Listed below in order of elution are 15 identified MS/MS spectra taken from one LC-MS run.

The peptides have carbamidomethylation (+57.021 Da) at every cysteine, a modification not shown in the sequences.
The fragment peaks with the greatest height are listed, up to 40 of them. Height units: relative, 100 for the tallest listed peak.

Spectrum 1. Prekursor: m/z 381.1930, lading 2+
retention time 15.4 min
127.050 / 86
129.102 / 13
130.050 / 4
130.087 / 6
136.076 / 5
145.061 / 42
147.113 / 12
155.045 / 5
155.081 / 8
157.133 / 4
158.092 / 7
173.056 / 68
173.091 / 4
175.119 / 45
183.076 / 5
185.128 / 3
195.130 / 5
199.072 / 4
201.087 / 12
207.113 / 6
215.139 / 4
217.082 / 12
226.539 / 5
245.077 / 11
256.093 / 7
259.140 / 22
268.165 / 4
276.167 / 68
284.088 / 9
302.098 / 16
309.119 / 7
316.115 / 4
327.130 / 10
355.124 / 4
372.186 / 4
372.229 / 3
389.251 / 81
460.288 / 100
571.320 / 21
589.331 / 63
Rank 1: GDEAITR (confidence 0.99)
Marked peaks: y1 at 175.12, y2 at 276.17, y3 at 389.25, y4 at 460.29, y5 at 589.33, b2 at 173.06, b3 at 302.10, y1-NH3 at 158.09, y2-NH3 at 259.14, y5-H2O at 571.32, b2-H2O at 155.05, b3-H2O at 284.09, b4-H2O at 355.12, a2 at 145.06, precursor-H2O^2+ at 372.19, internal AI-CO at 157.13, internal EA-CO at 173.09, internal EA-H2O at 183.08, internal AI at 185.13, internal EA at 201.09, internal IT at 215.14, internal DE-CO at 217.08, internal DE at 245.08, internal DEA at 316.12

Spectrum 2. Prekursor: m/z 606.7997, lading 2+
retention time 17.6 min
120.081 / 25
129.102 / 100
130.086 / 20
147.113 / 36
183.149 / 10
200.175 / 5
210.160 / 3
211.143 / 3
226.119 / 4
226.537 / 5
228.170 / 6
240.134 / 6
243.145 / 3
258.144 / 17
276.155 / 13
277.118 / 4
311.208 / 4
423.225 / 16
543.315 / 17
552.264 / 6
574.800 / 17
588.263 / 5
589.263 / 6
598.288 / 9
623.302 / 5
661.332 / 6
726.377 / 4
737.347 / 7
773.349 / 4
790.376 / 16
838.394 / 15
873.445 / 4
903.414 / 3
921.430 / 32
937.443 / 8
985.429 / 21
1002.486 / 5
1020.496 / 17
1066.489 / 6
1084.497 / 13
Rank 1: KVM(ox)TNAEFEK (confidence 0.99)
Marked peaks: y1 at 147.11, y2 at 276.16, y3 at 423.23, y4 at 552.26, y5 at 623.30, y6 at 737.35, y7 at 838.39, y8 at 985.43, y9 at 1084.50, b2 at 228.17, b6 at 661.33, b7 at 790.38, b8 at 937.44, b9 at 1066.49, y1-H2O at 129.10, y1-NH3 at 130.09, y2-H2O at 258.14, y8-CH4SO at 921.43, y9-CH4SO at 1020.50, b2-H2O at 210.16, b2-NH3 at 211.14, b3-CH4SO at 311.21, b7-CH4SO at 726.38, b7-NH3 at 773.35, b8-CH4SO at 873.45, b9-CH4SO at 1002.49, a2 at 200.18, precursor-CH4SO^2+ at 574.80, precursor-NH3^2+ at 598.29, internal EF at 277.12, F immonium at 120.08

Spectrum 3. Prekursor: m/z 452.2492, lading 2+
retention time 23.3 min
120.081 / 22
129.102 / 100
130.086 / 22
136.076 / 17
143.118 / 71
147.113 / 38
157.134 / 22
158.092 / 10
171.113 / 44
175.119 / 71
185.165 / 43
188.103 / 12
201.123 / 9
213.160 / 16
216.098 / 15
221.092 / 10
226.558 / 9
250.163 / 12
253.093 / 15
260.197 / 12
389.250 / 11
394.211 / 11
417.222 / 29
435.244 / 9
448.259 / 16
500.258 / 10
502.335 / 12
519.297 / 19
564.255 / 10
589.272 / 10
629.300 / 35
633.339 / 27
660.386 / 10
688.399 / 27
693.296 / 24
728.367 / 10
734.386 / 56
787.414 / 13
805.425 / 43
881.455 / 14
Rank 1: NTGEIITR (confidence 0.99)
Marked peaks: y1 at 175.12, y3 at 389.25, y4 at 502.34, y6 at 688.40, b2 at 216.10, y1-NH3 at 158.09, a2 at 188.10

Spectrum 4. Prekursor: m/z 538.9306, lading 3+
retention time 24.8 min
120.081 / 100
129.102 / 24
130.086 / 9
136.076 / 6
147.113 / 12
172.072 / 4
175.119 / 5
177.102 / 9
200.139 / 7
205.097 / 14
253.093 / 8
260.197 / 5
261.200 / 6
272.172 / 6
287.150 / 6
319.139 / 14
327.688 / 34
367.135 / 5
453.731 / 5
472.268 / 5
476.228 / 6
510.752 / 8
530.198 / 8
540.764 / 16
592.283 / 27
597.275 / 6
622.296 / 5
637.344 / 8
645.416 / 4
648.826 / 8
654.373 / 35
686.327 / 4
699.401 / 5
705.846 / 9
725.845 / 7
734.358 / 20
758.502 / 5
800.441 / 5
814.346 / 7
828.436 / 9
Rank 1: FGNIYNHDPERPR (confidence 0.99)
Marked peaks: y1 at 175.12, y2 at 272.17, y5 at 654.37, y5^2+ at 327.69, y7^2+ at 453.73, y8^2+ at 510.75, y9^2+ at 592.28, y10^2+ at 648.83, y11^2+ at 705.85, y12^2+ at 734.36, b2 at 205.10, b3 at 319.14, y5-NH3 at 637.34, y12-NH3^2+ at 725.85, a2 at 177.10, internal GN at 172.07, internal HD at 253.09, internal NHD at 367.14, internal YNHD at 530.20, F immonium at 120.08, Y immonium at 136.08

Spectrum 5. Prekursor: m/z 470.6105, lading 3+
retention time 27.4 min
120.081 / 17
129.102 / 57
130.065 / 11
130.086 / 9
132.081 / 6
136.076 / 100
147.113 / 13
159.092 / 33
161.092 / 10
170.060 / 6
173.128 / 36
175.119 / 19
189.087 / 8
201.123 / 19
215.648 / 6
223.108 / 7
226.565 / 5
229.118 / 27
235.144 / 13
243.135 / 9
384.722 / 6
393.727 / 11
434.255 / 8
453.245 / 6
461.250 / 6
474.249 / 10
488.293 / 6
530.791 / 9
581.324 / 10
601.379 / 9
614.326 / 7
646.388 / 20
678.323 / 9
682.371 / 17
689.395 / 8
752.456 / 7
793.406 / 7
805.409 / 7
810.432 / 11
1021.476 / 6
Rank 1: KVLM(ox)LYGGGSIKK (confidence 0.90)
Marked peaks: y1 at 147.11, y7 at 646.39, b4 at 488.29, b5 at 601.38, y1-H2O at 129.10, y1-NH3 at 130.09, Y immonium at 136.08

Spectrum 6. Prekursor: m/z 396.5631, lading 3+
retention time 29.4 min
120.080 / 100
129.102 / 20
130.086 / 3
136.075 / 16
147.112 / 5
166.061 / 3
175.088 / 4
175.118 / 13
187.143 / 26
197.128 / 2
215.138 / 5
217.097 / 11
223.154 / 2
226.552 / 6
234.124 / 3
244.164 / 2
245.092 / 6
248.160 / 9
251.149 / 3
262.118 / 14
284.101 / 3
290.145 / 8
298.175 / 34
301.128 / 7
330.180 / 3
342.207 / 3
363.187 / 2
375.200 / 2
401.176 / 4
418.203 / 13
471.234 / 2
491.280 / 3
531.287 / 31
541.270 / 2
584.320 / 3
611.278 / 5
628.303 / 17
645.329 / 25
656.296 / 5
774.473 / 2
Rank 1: YHLGLIKDTK (confidence 0.90)
Marked peaks: y1 at 147.11, y2 at 248.16, y3 at 363.19, y4 at 491.28, y7 at 774.47, y9^3+ at 342.21, b2 at 301.13, b4 at 471.23, b5 at 584.32, y1-H2O at 129.10, y1-NH3 at 130.09, Y immonium at 136.08

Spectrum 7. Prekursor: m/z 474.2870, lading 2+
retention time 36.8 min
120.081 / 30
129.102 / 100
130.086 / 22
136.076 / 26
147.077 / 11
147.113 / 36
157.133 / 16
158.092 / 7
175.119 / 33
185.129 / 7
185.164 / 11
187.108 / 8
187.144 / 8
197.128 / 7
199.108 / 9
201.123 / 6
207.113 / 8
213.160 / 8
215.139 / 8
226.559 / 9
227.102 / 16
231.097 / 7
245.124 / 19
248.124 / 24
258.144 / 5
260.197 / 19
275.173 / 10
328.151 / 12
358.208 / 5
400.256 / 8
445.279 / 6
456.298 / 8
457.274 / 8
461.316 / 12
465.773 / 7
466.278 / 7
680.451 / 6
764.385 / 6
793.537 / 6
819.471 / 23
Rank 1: KGGFLGIGAK (confidence 0.90)
Marked peaks: y1 at 147.11, y3 at 275.17, y5 at 445.28, y9 at 819.47, y1-H2O at 129.10, y1-NH3 at 130.09, y2-NH3 at 201.12, y3-NH3 at 258.14, precursor-NH3^2+ at 465.77, F immonium at 120.08, precursor-NH3^2+ 13C at 466.28

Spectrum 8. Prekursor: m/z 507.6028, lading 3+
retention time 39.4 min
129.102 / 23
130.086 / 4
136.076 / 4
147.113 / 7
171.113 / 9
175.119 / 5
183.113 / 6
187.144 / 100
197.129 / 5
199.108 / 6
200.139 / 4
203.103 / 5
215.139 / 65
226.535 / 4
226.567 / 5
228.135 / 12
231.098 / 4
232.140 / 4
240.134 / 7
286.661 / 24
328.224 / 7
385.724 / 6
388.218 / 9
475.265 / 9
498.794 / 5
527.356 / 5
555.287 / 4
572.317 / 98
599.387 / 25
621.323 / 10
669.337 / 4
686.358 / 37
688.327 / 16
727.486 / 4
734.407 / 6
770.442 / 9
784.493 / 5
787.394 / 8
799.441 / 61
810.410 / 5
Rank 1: KTDYLIVGENPGSK (confidence 0.90)
Marked peaks: y1 at 147.11, y4 at 388.22, y7 at 688.33, y8 at 787.39, b5 at 621.32, b6 at 734.41, y1-H2O at 129.10, y1-NH3 at 130.09, Y immonium at 136.08

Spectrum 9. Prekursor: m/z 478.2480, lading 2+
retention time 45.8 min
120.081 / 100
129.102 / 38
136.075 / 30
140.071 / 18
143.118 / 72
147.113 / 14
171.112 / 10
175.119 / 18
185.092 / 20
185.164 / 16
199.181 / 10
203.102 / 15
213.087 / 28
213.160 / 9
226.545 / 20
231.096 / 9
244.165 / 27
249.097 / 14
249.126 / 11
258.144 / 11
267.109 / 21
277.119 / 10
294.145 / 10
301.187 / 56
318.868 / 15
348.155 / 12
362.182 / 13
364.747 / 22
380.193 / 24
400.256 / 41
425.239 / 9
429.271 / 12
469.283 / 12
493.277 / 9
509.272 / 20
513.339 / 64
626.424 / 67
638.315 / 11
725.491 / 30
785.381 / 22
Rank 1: GIFEAYQK (confidence 0.98)
Marked peaks: y1 at 147.11, y4 at 509.27, y5 at 638.32, y6 at 785.38, b2 at 171.11, y1-H2O at 129.10, y2-NH3 at 258.14, a2 at 143.12, internal FEA at 348.16, F immonium at 120.08, Y immonium at 136.08
Likely also present: ETVIIVGPK (2+), giving b2 at 231.10, y2 at 244.17, y3 at 301.19, y4 at 400.26, y5 at 513.34, y6 at 626.42, y7 at 725.49

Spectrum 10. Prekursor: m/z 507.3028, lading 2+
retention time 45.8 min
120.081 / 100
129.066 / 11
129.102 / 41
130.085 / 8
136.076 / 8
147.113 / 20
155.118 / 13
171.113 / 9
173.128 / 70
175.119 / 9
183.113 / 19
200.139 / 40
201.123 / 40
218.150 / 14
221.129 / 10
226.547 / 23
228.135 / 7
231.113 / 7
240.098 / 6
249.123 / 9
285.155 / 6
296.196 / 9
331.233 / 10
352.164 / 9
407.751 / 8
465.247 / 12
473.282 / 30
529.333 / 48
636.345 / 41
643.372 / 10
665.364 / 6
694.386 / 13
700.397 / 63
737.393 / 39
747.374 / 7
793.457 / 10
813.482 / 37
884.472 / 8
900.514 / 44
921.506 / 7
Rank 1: LSLGNPTIAK (confidence 0.99)
Marked peaks: y1 at 147.11, y2 at 218.15, y3 at 331.23, y5 at 529.33, y6 at 643.37, y7 at 700.40, y8 at 813.48, y9 at 900.51, b2 at 201.12, y1-H2O at 129.10, y1-NH3 at 130.09, y2-H2O at 200.14, b2-H2O at 183.11, b3-H2O at 296.20, b7-H2O at 665.36, a2 at 173.13, internal LG at 171.11, internal LGN at 285.16

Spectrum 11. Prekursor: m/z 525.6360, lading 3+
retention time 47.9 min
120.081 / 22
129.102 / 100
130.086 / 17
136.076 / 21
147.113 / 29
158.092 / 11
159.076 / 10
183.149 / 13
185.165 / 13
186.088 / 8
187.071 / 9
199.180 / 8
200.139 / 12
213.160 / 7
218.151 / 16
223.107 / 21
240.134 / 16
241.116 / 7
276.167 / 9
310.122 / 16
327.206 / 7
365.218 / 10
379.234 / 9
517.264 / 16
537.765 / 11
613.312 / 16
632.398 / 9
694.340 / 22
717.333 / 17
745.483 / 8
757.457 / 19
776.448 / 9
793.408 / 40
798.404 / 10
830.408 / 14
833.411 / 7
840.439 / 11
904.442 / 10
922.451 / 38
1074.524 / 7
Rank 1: RIQGM(ox)DIIIVTTAK (confidence 0.90)
Marked peaks: y1 at 147.11, y2 at 218.15, y6 at 632.40, y7 at 745.48, b6 at 717.33, y1-H2O at 129.10, y1-NH3 at 130.09, y2-H2O at 200.14

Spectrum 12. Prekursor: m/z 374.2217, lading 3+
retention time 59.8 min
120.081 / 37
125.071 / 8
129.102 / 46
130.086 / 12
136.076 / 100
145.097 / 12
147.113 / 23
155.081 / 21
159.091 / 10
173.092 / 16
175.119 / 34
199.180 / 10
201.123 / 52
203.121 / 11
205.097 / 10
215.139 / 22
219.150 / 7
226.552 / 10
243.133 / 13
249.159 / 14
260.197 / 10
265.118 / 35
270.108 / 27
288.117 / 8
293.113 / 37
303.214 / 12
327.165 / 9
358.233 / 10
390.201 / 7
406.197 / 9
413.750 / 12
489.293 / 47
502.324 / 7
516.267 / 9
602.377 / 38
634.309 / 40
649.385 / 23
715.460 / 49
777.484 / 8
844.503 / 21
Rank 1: LYELIWKR (confidence 0.99)
Marked peaks: y1 at 175.12, y2 at 303.21, y3 at 489.29, y4 at 602.38, y5 at 715.46, y5^2+ at 358.23, y6 at 844.50, b3 at 406.20, y6-H2O^2+ at 413.75, a2 at 249.16, internal EL-CO at 215.14, internal EL at 243.13, internal YE-CO at 265.12, internal YE at 293.11, Y immonium at 136.08, W immonium at 159.09

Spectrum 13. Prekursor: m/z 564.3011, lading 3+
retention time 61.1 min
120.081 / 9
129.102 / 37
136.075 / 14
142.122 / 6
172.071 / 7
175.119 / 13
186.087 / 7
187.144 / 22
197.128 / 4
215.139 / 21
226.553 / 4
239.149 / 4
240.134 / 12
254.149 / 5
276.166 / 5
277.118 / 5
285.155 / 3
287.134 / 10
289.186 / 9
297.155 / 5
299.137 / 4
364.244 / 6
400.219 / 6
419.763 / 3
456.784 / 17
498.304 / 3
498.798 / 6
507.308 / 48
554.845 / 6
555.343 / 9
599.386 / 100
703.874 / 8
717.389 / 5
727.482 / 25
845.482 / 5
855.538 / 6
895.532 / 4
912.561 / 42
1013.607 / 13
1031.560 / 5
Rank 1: NGIFEVWKEDGKLR (confidence 0.90)
Marked peaks: y1 at 175.12, y6 at 717.39, y7 at 845.48, y8 at 1031.56, y11^2+ at 703.87, b2 at 172.07, b3 at 285.16, F immonium at 120.08

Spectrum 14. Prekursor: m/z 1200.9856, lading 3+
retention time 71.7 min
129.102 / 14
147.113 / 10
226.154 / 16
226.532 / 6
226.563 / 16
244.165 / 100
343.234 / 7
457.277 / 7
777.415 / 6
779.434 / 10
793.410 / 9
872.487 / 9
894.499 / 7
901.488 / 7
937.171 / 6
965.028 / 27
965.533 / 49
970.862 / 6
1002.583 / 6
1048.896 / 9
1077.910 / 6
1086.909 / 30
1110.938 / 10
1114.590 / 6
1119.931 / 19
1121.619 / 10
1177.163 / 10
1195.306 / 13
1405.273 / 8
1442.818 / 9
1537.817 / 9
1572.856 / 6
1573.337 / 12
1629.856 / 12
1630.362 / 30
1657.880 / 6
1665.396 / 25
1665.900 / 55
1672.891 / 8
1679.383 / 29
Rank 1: GVPRPRPPYPAQAGLWGKPTLINNVETYANVPK (confidence 0.90)
Marked peaks: y1 at 147.11, y2 at 244.17, y3 at 343.23, y4 at 457.28, y15 at 1672.89, b15^2+ at 779.43, b16^2+ at 872.49, b18^2+ at 965.03, b22^2+ at 1177.16, b26^2+ at 1405.27, b29^2+ at 1572.86, b30^2+ at 1629.86, b31^2+ at 1679.38, y30-H2O^2+ at 1665.40, y30-NH3^2+ at 1665.90, a2 at 129.10, a3 at 226.15, precursor-NH3^3+ at 1195.31, b18^2+ 13C at 965.53, b30^2+ 13C at 1630.36

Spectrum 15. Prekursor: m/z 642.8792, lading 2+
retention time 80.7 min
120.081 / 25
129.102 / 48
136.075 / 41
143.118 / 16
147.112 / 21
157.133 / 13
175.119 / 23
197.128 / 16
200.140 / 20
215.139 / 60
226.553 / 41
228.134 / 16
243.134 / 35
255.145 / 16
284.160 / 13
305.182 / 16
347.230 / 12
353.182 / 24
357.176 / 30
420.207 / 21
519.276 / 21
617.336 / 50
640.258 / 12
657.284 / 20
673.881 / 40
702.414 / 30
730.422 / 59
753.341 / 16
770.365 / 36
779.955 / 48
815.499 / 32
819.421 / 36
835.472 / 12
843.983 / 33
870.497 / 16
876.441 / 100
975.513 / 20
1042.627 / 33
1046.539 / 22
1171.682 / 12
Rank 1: IENLLNQLSLK (confidence 0.99)
Marked peaks: y1 at 147.11, y3 at 347.23, y6 at 702.41, y7 at 815.50, y9 at 1042.63, y10 at 1171.68, b2 at 243.13, b3 at 357.18, y1-H2O at 129.10, a2 at 215.14

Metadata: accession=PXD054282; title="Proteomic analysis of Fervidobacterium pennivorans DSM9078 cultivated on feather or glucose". organism=Fervidobacterium pennivorans DSM 9078. The study asks which enzymes the thermophilic anaerobe Fervidobacterium pennivorans DSM 9078 uses to degrade chicken feather keratin. Cells were grown with feather or glucose as the sole carbon source, and both the cellular proteome and the exoproteome were analysed by label-free shotgun proteomics. Recorded for this sample: strain: DSM 9078; genome: CP003260. Protease: trypsin. Source instrument: Orbitrap Exploris 480.